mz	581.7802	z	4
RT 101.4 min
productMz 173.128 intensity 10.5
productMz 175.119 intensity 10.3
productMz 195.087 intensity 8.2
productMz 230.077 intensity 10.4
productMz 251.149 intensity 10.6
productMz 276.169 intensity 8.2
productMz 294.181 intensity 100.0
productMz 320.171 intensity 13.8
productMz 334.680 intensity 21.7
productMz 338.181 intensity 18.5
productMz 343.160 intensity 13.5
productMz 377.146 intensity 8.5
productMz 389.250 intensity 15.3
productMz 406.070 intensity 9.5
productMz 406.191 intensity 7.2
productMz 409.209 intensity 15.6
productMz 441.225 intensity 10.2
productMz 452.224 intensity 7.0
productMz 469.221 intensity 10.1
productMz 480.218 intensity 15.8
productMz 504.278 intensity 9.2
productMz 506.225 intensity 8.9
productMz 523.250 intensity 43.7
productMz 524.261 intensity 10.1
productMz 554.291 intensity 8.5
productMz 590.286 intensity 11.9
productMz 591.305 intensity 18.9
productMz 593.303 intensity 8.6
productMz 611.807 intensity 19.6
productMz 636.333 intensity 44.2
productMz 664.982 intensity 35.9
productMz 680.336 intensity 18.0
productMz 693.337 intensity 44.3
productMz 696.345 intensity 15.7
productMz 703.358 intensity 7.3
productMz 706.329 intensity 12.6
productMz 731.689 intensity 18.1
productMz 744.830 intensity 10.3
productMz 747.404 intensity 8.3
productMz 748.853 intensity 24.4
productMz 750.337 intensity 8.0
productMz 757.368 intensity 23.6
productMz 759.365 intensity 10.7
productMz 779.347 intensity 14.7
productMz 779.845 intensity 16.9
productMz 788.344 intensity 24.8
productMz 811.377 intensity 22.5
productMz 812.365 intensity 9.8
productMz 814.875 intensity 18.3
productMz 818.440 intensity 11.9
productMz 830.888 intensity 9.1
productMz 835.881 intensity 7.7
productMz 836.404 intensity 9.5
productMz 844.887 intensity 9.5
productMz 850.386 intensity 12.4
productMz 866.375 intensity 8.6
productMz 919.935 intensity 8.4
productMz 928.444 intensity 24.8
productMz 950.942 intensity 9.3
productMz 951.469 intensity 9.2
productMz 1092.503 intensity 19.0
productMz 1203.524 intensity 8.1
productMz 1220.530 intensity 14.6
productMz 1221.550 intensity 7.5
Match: MSLHGGIDQYDRDSIINDFK 0.99
Formula: C100H154N28O34S
Precursor mass error: +0.6 ppm
Share of listed intensity explained: 69%
Cleavages seen: 15 of 19
Source protein: Probable ATP-dependent RNA helicase DDX46 (DDX46, Q7L014)
Position in protein: 647-666
Stretches of unproven order: S2-L3, G5-I7, F19-K20
Peak annotations:
HG internal	195.09
ND internal	230.08
LH internal	251.15
y2-18	276.17
y2	294.18
SLH-18 internal	320.17
SLH internal	338.18
IND internal	343.16
NDF internal	377.15
b8(2+)	406.19
y3	409.21
a4	441.23
b4	469.22
y4-17	506.23
y4	523.25
y9(2+)	554.29
y10(2+)	611.81
y5	636.33
y17(3+)	664.98
y11(2+)	693.34
b7	696.35
y19(3+)	731.69
b13(2+)	744.83
y12-17(2+)	748.85
y12(2+)	757.37
b14-18(2+)	779.35
b14-18(2+) 13C	779.85
b14(2+)	788.34
b8	811.38
y13(2+)	814.88
y7-18	818.44
b15-18(2+)	835.88
b15(2+)	844.89
y16-17(2+)	919.94
y16(2+)	928.44
y8	951.47

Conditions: This sample is of Homo sapiens origin. Note that fragmentation was by HCD.